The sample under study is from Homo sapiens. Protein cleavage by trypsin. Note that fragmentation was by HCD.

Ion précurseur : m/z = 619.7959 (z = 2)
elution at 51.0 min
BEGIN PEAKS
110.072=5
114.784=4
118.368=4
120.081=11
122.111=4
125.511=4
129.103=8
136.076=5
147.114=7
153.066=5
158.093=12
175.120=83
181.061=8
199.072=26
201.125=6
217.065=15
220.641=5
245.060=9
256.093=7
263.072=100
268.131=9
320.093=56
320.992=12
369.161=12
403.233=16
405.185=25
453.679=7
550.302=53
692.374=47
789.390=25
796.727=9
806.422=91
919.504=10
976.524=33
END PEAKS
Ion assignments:
- y1 +R, 175.120
- y3 +LD, 403.233
- y4 +F, 550.302
- y6 +AA, 692.374
- y7 +N, 806.422
- y8 +I, 919.504
- y9 +G, 976.524
- b2 +M(+15.99)D, 263.072
- b3 +G, 320.093
- y1-NH3, 158.093
- y7-NH3, 789.390
- b2-CH4SO, 199.072
- b2-H2O, 245.060
- b3-CH4SO, 256.093
- Imm-F, 120.081
Candidate: M(+15.99)DGINAAFLDR
Conf.: confident, 99%
Modifications: oxidation on M1; Chemical formula: C52H83N15O18S; Calculated monoisotopic mass: 1237.5761 Da; Error: +0.9 ppm; Explained intensity: 79%; Bond coverage: 7 of 10; Protein's organism: Homo sapiens; Observed mass: 1237.577 Da